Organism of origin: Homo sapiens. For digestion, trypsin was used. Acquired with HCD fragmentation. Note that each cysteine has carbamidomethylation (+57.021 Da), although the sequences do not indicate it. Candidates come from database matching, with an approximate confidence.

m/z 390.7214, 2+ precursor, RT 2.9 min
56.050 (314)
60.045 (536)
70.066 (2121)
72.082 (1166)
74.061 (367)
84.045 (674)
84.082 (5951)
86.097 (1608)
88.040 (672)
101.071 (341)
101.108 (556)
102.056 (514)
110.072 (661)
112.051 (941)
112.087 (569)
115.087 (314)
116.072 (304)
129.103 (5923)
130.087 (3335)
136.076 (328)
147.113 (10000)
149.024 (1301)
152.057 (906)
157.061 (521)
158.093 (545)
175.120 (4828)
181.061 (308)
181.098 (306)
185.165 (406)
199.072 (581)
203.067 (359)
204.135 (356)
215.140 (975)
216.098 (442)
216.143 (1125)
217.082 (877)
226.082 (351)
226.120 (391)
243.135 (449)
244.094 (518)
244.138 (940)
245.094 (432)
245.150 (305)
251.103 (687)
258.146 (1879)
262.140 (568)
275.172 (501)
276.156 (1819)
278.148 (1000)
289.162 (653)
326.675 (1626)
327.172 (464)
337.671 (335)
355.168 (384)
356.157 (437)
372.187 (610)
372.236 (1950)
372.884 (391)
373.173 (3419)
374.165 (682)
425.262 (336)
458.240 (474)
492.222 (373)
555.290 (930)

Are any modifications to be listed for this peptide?
Negative.

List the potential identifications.
KPPPGER
Estimated probability: 95%
Alternative assignments: nothing close

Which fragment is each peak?
m/z 70.066: P immonium
m/z 84.045: E-H2O immonium
m/z 84.082: K-NH3 immonium
m/z 101.108: a1+
m/z 102.056: E immonium
m/z 112.087: R-NH3 immonium
m/z 158.093: y1-NH3+
m/z 175.120: y1+
m/z 278.148: y5++
m/z 326.675: y6++
m/z 458.240: y4+
m/z 555.290: y5+

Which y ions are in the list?
y1, y4, y5 and y6.

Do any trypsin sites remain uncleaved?
None were missed.

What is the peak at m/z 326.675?
m/z 326.675 is y6++: the last 6 residues (PPPGER), charge 2+.